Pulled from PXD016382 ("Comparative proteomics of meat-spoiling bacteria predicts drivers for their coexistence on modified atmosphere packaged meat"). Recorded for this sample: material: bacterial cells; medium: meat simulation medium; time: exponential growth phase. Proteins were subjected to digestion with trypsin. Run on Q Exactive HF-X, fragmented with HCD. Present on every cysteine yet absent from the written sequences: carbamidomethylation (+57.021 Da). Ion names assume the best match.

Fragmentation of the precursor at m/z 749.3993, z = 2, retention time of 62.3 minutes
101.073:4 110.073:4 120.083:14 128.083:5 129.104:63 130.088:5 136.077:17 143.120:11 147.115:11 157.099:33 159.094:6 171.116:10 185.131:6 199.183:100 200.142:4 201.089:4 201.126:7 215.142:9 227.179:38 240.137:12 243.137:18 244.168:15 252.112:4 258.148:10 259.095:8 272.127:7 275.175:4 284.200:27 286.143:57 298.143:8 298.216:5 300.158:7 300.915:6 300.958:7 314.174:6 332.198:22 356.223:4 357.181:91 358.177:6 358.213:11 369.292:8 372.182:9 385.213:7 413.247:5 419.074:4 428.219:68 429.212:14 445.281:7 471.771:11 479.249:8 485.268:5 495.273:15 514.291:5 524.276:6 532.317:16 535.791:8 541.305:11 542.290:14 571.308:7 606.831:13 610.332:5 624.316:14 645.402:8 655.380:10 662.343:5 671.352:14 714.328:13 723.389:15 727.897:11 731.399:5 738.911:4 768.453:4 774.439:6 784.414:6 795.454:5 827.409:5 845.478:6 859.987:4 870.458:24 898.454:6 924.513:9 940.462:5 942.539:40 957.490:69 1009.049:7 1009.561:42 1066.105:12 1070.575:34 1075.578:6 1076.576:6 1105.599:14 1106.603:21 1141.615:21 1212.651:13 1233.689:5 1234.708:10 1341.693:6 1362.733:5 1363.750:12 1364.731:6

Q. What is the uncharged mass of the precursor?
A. Mass (neutral) 1496.784 Da, computed as (m/z − 1.00728) × 2.

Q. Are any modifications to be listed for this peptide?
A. Yes. What should be reported: carbamylation on the N-terminus.

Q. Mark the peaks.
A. 147.12 (y1 +K) | 244.17 (y2 +P) | 358.21 (y3 +N) | 495.27 (y4 +H) | 624.32 (y5 +E) | 723.39 (y6 +V) | 870.46 (y7 +F) | 957.49 (y8 +S) | 479.25 (y8++) | 1070.58 (y9 +I) | 535.79 (y9++) | 1141.62 (y10 +A) | 571.31 (y10++) | 1212.65 (y11 +A) | 606.83 (y11++) | 1341.69 (y12 +E) | 671.35 (y12++) | 157.10 (b1 +(+43.01)-I) | 286.14 (b2 +E) | 357.18 (b3 +A) | 428.22 (b4 +A) | 541.31 (b5 +I) | 130.09 (y1-NH3) | 940.46 (y8-NH3) | 662.34 (y12-H2O++) | 610.33 (b6-H2O) | 129.10 (a1) | 258.15 (a2) | 185.13 (int AI) | 201.09 (int EA) | 201.13 (int IS) | 252.11 (int HN) | 272.13 (int EAA) | 385.21 (int EAAI) | 110.07 (Imm-H) | 120.08 (Imm-F)

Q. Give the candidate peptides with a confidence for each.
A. (+43.01)-IEAAISFVEHNPK [85%]